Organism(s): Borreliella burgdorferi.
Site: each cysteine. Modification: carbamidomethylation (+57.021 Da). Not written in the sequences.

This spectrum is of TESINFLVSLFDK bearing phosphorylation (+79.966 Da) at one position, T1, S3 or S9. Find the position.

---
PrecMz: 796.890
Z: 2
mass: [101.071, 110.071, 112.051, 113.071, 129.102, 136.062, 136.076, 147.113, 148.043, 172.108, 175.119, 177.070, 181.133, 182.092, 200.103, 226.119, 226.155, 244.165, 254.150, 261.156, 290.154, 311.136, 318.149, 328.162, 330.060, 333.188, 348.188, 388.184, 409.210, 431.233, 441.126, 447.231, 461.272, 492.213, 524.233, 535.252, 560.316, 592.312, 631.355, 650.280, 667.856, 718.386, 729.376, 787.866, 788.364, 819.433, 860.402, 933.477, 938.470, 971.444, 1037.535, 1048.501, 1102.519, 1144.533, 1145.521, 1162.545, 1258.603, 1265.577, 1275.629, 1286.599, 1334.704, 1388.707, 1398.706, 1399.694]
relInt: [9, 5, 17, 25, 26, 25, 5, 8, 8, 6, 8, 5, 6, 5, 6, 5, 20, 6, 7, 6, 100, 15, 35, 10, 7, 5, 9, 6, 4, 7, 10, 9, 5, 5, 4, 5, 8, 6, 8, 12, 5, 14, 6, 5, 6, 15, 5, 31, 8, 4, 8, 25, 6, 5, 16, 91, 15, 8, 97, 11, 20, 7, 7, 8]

S9 is the modified position, so the peptide reads TESINFLVS[Phospho]LFDK. On the basis of y8 at 1048.501, y9 at 1162.545 and y10 at 1275.629, the site that fits is S9, not S3. Judged by y8 at 1048.501, y9 at 1162.545 and y10 at 1275.629, the fit is to S9 and not to T1.

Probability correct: 99%
Labelled peaks:
129.102 → y1-H2O
147.113 → y1
409.210 → y3
787.866 → precursor-H2O++
788.364 → y6
1048.501 → y8
1144.533 → y9-H2O
1145.521 → y9-NH3
1162.545 → y9
1258.603 → y10-NH3
1275.629 → y10